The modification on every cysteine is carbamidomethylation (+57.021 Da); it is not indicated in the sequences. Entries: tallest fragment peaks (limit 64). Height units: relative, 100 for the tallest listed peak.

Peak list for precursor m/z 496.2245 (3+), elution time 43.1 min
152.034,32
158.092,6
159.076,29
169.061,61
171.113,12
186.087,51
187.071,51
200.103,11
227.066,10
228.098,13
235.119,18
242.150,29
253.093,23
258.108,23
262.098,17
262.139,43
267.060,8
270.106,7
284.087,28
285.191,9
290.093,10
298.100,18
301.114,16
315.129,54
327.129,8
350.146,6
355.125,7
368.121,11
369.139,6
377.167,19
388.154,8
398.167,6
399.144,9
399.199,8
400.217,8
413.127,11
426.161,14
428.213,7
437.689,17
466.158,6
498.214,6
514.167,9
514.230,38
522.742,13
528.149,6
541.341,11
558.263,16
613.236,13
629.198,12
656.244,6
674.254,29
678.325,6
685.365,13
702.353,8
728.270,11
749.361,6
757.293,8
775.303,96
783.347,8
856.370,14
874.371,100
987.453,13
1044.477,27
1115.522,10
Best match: GQDAAGIVTCHDDK
Est. probability: 99%
Chemical formula: C59H95N19O24S | Error: -0.1 ppm | Intensity explained: 74% | Backbone bonds with an ion: 11 of 13 | Organism: Pseudomonas aeruginosa | Order not fixed by the main ion series: G1-Q2, D13-K14
Marked peaks: a2 = 158.09, int(DA-28) = 159.08, b2-17 = 169.06, int(GI) = 171.11, b2 = 186.09, int(DA) = 187.07, int(AAG) = 200.10, int(AGI) = 242.15, int(HD) = 253.09, int(DAA) = 258.11, y2 = 262.14, b3-17 = 284.09, b3 = 301.11, int(QDA) = 315.13, b4-17 = 355.13, int(HDD) = 368.12, y3 = 377.17, y6^2 = 388.15, int(TCH) = 399.14, b5-17 = 426.16, y7^2 = 437.69, int(VTCH) = 498.21, int(TCHD) = 514.17, y4 = 514.23, y9^2 = 522.74, int(CHDD) = 528.15, y10^2 = 558.26, y5-18 = 656.24, y5 = 674.25, y6-18 = 757.29, y6 = 775.30, y7 = 874.37, y8 = 987.45, y9 = 1044.48, y10 = 1115.52

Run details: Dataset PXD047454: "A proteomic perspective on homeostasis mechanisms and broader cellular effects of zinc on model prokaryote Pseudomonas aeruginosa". Source species: Pseudomonas aeruginosa PAO1. The sample: material: cells; medium: M9 minimal medium; time: 16 h (mid-log phase). Proteolysis: trypsin. MS instrument: Q Exactive.